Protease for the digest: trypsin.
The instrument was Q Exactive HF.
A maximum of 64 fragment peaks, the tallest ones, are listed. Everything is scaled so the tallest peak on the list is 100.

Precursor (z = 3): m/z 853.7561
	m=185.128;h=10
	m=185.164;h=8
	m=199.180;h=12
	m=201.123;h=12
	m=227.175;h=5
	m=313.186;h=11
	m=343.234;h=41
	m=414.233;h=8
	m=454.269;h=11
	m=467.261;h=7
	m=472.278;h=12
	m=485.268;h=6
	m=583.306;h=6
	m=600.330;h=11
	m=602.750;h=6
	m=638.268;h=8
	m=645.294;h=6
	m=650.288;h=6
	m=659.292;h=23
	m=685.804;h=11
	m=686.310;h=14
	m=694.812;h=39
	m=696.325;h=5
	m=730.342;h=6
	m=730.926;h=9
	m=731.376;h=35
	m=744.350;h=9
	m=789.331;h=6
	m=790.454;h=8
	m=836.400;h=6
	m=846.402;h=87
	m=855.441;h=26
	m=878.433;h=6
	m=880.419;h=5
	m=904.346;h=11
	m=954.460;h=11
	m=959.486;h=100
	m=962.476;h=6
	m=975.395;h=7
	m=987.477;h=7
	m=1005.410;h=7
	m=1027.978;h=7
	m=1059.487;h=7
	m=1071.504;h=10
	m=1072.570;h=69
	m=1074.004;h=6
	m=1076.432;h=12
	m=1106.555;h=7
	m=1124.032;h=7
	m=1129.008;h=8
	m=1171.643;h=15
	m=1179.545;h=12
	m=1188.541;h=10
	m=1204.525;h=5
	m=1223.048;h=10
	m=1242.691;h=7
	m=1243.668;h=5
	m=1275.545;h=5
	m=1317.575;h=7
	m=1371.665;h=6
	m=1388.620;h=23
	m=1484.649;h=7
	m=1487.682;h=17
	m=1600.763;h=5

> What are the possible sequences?
LAQTADSDKEEEAVLIDMQEPVK 99%

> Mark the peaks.
959.49 -> y(8), 846.40 -> y(7), 1072.57 -> y(9), 343.23 -> y(3), 694.81 -> b(13)^2, 731.38 -> y(6), 1388.62 -> b(13), 659.29 -> b(12)^2, 1487.68 -> b(14), 1171.64 -> y(10), 686.31 -> b(13)-NH3^2, 472.28 -> y(4), 1179.55 -> y(21)-NH3^2, 199.18 -> internal LI-CO, 685.80 -> b(13)-H2O^2, 454.27 -> y(4)-H2O, 600.33 -> y(5), 313.19 -> b(3), 1188.54 -> b(11), 185.13 -> b(2), 744.35 -> b(14)^2, 414.23 -> b(4), 1242.69 -> y(11), 467.26 -> b(5)-H2O, 1059.49 -> b(10), 1317.58 -> b(12), 1124.03 -> y(20)^2, 485.27 -> b(5), 650.29 -> b(12)-H2O^2, 583.31 -> y(5)-NH3, 227.18 -> internal LI, 1600.76 -> b(15)

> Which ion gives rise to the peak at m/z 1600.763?
m/z 1600.763 is identified as b(15), representing the first 15 residues (LAQTADSDKEEEAVL), charge 1+.

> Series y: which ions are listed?
y3, y4, y5, y6, y7, y8, y9, y10, y11 and y20.

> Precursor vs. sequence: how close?
m/z (calc) = 853.7547; error = +1.7 ppm.